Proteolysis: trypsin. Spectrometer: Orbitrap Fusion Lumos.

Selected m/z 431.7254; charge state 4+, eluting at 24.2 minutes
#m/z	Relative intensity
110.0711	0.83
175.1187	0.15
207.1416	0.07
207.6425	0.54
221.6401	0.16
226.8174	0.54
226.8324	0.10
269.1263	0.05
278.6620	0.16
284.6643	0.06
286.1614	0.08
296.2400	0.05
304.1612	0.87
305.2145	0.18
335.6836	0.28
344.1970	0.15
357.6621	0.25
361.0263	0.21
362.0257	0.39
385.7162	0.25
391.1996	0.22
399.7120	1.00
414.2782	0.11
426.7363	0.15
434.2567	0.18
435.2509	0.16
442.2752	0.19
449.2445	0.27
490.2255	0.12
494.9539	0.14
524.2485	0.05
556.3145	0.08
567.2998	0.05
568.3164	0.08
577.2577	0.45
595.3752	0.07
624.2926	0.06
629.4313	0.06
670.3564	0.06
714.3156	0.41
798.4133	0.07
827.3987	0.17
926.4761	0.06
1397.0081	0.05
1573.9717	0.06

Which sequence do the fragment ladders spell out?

Converting the precursor at m/z 431.7254 (4+) to neutral mass gives 1722.872 Da.

y ladder from the C-terminus, baseline water + proton = 19.018:
y1 175.1187: +156.1009 = R
y2 304.1612: +129.0425 = E
y ion 490.2255: +186.0643 = a gap that could be W, or A + D, or E + G
y ion 577.2577: +87.0322 = S
y ion 714.3156: +137.0579 = H
y ion 827.3987: +113.0831 = L/I
y ion 926.4761: +99.0774 = V
Remainder from the last y ion to MH+: 797.40 = a gap that this step does not resolve

Series: b; read from: N-terminus; start: a proton (1.007):
b1 442.2752: +441.2679 = H with the terminal +304.21
b2 556.3145: +114.0393 = N
b ion 670.3564: +114.0419 = perhaps N, or G + G
b ion 798.4133: +128.0569 = Q

The steps fix [TMTpro]-HN[gap 114.0419]QVLHS[gap 186.0643]ER, where a mass stands for residues that they leave open. L = Leu or Ile.

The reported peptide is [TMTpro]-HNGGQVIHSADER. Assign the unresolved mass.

- GG: calculated 114.043, observed 114.0419
- AD: calculated 186.064, observed 186.0643
Calculated mass 1722.872 Da; observed 1722.872 Da.

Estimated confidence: 99%
Fragment assignments:
110.0711	H immonium
175.1187	y(1)
221.6401	b(1)++
278.6620	b(2)++
304.1612	y(2)
305.2145	tag ion
335.6836	b(4)++
357.6621	y(6)++
391.1996	b(5)-NH3++
399.7120	b(5)++
414.2782	a(1)
442.2752	b(1)
449.2445	b(6)++
490.2255	y(4)
556.3145	b(2)
577.2577	y(5)
670.3564	b(4)
714.3156	y(6)
798.4133	b(5)
827.3987	y(7)
926.4761	y(8)